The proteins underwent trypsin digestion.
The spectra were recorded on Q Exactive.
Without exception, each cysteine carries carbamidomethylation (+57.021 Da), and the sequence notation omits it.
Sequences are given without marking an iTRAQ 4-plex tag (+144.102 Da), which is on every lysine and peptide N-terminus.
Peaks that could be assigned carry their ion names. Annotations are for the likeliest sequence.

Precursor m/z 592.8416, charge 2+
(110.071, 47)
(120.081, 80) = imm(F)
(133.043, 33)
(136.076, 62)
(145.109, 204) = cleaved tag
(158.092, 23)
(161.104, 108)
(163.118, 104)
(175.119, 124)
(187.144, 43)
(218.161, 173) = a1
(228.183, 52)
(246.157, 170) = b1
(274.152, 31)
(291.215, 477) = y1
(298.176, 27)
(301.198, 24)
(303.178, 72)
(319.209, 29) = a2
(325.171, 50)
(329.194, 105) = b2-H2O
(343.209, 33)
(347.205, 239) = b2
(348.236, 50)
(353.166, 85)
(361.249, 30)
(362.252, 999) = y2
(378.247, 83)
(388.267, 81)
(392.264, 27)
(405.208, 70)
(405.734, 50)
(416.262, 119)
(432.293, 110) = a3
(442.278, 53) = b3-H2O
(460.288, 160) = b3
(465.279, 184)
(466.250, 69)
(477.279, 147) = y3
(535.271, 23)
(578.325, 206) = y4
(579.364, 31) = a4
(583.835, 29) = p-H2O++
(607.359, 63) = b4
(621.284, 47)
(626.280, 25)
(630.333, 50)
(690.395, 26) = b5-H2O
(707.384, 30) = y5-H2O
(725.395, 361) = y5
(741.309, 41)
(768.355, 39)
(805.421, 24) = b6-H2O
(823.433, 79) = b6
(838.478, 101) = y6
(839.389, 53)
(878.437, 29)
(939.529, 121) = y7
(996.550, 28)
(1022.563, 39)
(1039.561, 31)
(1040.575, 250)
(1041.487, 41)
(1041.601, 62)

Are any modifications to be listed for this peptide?
No, nothing to report.

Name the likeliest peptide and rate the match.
{"TTIFTDAK": 0.99}

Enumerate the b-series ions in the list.
b1, b2, b3, b4 and b6.

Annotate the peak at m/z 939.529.
The peak at m/z 939.529 comes from y7, that is, the last 7 residues (TIFTDAK), charge 1+.